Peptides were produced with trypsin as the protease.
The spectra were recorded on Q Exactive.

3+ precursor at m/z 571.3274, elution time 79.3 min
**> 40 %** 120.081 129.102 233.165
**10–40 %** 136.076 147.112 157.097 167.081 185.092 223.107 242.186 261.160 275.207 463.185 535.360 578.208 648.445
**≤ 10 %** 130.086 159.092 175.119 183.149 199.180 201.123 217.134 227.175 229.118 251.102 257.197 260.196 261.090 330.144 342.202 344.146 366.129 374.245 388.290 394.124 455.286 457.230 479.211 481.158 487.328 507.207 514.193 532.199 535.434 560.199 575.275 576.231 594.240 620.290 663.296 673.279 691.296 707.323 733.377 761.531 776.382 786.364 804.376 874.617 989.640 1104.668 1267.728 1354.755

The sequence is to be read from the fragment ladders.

The neutral mass is 1710.960 Da for the 3+ precursor at m/z 571.3274.

y series read C-terminus first; origin at water plus a proton (19.018):
y1 147.112: +128.094 = K
y2 275.207: +128.095 = K
y3 388.290: +113.083 = L/I
y4 535.360: +147.070 = F
y5 648.445: +113.085 = L/I
y6 761.531: +113.086 = L/I
y7 874.617: +113.086 = L/I
y8 989.640: +115.023 = D
y9 1104.668: +115.028 = D
y10 1267.728: +163.060 = Y
y11 1354.755: +87.027 = S
Between the last y ion and the whole peptide (MH+): 357.21 = an unread stretch

Together the steps give {357.21}SYDDLLLFLKK, with each open stretch written as its mass. L = Leu or Ile.

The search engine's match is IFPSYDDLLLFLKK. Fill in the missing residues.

IFP weighs 357.205, for the gap of 357.21.
Peptide mass: 1710.960 Da (calculated).

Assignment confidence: confident
Annotation: 120.081 (imm F), 129.102 (y1-H2O), 130.086 (y1-NH3), 136.076 (imm Y), 147.112 (y1), 157.097 (int(PS-CO)), 167.081 (int(PS-H2O)), 185.092 (int(PS)), 199.180 (int(LL-CO)), 201.123 (int(DL-CO)), 223.107 (int(SY-CO)), 227.175 (int(LL)), 229.118 (int(DL)), 233.165 (a2), 242.186 (int(LK)), 251.102 (int(SY)), 257.197 (y2-H2O), 261.160 (b2), 275.207 (y2), 342.202 (int(DLL)), 344.146 (int(DDL)), 366.129 (int(SYD)), 374.245 (int(LLF)), 388.290 (y3), 394.124 (int(YDD)), 455.286 (int(DLLL)), 457.230 (int(DDLL)), 463.185 (int(PSYD)), 481.158 (int(SYDD)), 487.328 (int(LLLF)), 507.207 (int(YDDL)), 535.360 (y4), 578.208 (int(PSYDD)), 648.445 (y5), 691.296 (int(PSYDDL)), 761.531 (y6), 874.617 (y7), 989.640 (y8), 1104.668 (y9), 1267.728 (y10), 1354.755 (y11)